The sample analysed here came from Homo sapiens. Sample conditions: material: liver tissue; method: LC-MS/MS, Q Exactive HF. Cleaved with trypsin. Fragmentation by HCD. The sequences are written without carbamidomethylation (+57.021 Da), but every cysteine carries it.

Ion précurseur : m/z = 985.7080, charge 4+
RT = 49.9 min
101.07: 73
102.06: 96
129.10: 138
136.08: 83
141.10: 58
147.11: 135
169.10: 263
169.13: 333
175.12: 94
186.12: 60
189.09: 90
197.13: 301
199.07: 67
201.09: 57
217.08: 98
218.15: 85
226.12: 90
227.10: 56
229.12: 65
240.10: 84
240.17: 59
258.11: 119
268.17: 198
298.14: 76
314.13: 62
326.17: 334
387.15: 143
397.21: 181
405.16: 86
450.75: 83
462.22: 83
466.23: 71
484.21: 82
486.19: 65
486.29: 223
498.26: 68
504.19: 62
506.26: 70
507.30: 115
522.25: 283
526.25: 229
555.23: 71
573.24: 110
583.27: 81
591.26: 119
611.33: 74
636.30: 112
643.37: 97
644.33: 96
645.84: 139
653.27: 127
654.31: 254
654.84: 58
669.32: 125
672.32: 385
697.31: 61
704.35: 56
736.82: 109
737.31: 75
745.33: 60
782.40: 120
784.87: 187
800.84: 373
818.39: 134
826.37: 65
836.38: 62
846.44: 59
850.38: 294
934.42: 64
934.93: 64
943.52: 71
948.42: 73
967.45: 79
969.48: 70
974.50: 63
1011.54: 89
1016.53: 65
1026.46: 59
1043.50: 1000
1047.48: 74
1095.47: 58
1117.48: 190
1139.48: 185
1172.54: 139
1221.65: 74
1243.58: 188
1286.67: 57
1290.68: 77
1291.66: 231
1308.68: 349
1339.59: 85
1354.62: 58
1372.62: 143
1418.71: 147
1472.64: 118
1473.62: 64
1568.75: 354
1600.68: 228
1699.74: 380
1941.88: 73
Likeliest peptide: STSEPAVPPEEAEPHTEPEEQVPVEAEPQNIEDEAK with an M+1 precursor - 90%
Molecular formula: C167H256N42O68
Bonds covered: 14 of 35
Taxon: Homo sapiens
Order not fixed by the main ion series: S1-T2, S3-E4, P5-V7, P8-V22, P23-V24, P28-Q29, D33-E34
Fragment ions:
immonium Q 101.07
immonium E 102.06
y1-H2O 129.10
y1 147.11
b2 189.09
y2 218.15
b3-H2O 258.11
internal PAV 268.17
internal EPA 298.14
internal SEP 314.13
internal PVE 326.17
b4-H2O 387.15
b4 405.16
y4 462.22
y9++ 522.25
internal PVEAE 526.25
internal PEEQV 583.27
y5 591.26
internal PPEEAE 653.27
b7-H2O 654.31
b7 672.32
y6 704.35
y14++ 784.87
y7 818.39
b18-H2O++ 934.42
y9 1043.50
y10 1172.54
y11 1243.58
y12-H2O 1354.62
y12 1372.62
y14 1568.75